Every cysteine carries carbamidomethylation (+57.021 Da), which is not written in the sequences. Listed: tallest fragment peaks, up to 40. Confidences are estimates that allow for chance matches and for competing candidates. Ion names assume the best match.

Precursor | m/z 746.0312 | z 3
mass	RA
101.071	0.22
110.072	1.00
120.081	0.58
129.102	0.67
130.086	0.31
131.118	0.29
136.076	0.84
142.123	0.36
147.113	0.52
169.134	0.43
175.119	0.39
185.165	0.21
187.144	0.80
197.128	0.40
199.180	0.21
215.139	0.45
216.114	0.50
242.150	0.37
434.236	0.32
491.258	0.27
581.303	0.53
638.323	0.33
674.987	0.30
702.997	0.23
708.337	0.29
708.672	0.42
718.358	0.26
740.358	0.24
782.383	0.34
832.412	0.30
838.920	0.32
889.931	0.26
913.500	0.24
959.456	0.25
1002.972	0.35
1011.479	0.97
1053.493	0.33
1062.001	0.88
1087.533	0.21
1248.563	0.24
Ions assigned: no assignments
Leading candidate: no reliable match

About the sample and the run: Organism(s): Mus musculus. Sample conditions: genotype: wild type; material: bladder; extract: integral membrane fraction (carbonate-extracted); time: adult. Proteolysis: trypsin.